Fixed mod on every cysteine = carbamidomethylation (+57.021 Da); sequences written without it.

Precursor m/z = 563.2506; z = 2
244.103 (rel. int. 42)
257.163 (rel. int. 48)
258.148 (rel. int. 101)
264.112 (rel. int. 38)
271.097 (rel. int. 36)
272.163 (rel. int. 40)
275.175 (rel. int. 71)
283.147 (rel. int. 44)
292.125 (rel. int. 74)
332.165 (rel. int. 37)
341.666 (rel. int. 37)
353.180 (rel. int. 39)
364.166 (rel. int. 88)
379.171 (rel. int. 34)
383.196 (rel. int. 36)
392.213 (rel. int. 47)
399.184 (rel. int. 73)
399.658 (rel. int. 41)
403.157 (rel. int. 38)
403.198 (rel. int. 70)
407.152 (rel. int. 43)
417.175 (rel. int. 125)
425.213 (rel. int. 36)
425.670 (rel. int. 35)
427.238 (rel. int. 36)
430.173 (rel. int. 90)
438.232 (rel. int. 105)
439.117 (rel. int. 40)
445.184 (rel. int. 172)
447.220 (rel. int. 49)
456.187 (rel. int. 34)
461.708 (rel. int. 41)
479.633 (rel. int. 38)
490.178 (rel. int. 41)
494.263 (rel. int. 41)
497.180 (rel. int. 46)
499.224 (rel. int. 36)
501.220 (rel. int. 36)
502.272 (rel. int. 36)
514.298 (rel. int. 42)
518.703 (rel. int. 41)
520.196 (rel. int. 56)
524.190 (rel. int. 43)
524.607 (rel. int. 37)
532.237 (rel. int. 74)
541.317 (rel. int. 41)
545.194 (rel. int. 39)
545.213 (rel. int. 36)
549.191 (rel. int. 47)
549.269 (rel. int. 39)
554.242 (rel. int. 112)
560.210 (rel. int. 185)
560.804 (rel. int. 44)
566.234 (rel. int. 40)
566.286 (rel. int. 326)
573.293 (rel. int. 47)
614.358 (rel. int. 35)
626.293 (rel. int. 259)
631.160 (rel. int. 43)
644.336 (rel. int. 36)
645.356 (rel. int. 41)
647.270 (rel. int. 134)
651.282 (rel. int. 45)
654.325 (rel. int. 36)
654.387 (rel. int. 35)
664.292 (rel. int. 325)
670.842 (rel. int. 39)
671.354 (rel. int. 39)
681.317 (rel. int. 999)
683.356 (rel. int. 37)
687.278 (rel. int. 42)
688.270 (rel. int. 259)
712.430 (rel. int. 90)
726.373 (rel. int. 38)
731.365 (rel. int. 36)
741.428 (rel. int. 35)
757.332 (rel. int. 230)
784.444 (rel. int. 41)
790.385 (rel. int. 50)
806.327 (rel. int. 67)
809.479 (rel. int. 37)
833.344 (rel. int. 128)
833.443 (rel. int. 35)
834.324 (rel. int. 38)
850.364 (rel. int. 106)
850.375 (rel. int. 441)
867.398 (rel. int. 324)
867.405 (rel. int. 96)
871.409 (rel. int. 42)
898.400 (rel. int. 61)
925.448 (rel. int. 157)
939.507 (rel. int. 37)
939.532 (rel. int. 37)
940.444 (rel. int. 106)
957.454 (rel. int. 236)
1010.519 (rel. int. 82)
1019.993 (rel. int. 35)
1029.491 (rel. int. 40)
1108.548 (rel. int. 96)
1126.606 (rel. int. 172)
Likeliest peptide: [Glu->pyro-Glu]-EFWDQYQK 75%
Measured neutral mass: 1124.487 Da
Fragment assignments:
| m/z | ion |
|---|---|
| 681.317 | y5 |
| 850.375 | y6-17 |
| 566.286 | y4 |
| 664.292 | y5-17 |
| 867.398 | y6 |
| 688.270 | b5 |
| 560.210 | b4 |
| 445.184 | b3 |
| 554.242 | prec-18^2 |
| 438.232 | y3 |
| 258.148 | y2-17 |
| 430.173 | internal-WDQ |
| 292.125 | internal-QY |
| 407.152 | internal-DQY |
| 549.269 | y4-17 |
| 499.224 | y7-17^2 |

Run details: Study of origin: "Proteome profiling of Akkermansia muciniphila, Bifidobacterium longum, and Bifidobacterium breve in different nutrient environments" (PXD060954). The sample originates from Akkermansia muciniphila ATCC BAA-835. Recorded for this sample: strain: ATCC BAA-835; treatment: monoculture; medium: BHI base medium; material: cell pellet; time: 24 h. Protease for the digest: trypsin. Run on timsTOF Pro.